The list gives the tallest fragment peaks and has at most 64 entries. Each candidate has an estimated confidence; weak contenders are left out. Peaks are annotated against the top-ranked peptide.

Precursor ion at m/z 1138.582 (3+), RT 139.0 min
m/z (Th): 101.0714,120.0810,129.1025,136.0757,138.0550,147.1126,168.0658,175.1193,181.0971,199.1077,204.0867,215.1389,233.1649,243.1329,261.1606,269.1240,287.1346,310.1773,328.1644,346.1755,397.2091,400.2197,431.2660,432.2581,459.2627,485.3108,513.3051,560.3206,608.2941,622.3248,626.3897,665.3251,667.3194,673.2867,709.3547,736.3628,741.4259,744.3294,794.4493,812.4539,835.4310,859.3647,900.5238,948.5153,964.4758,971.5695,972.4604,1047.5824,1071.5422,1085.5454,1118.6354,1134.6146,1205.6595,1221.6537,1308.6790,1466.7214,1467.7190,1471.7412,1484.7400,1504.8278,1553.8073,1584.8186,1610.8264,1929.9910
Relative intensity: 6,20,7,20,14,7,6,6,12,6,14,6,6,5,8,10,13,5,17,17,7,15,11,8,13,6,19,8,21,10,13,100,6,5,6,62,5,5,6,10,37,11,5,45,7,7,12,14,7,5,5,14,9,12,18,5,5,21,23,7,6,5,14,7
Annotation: 101.0714 -> imm Q | 120.0810 -> imm F | 129.1025 -> y1-H2O | 136.0757 -> imm Y | 147.1126 -> y1 | 199.1077 -> y3^2 | 233.1649 -> internal-FI-CO | 261.1606 -> internal-FI | 269.1240 -> b3-H2O | 287.1346 -> b3 | 310.1773 -> y2 | 328.1644 -> internal-PTF-H2O | 346.1755 -> internal-PTF | 397.2091 -> y3 | 400.2197 -> b4 | 459.2627 -> internal-PTFI | 485.3108 -> a5 | 513.3051 -> b5 | 622.3248 -> internal-PTFIY | 626.3897 -> b6 | 665.3251 -> y6 | 709.3547 -> internal-PTFIYS | 736.3628 -> y7 | 812.4539 -> b8 | 835.4310 -> y8 | 948.5153 -> y9 | 1047.5824 -> y10 | 1071.5422 -> b10 | 1134.6146 -> y11 | 1221.6537 -> y12 | 1308.6790 -> y13 | 1466.7214 -> b14-H2O | 1467.7190 -> b14-NH3 | 1471.7412 -> y14 | 1484.7400 -> b14 | 1584.8186 -> y15 | 1929.9910 -> y18
Putative peptide: GTQLLLDAC[Carbamidomethyl]VEANVPTFIYSSSVLVAGPNSYK
Confidence: 99%
Mods: carbamidomethylation on C9; Formula: C153H241N37O49S; Bond coverage: 20 of 31; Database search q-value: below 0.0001; Measured neutral mass: 3412.724 Da; Residues the ladder does not order: G1-Q3, D7-A8, C9-V10, E11-V14, P15-F17, G27-N29

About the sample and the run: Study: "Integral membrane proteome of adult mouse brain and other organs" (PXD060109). Sample origin: Mus musculus. Experimental condition: genotype: wild type; material: kidney; extract: integral membrane fraction (carbonate-extracted); time: adult. Proteins were subjected to digestion with trypsin.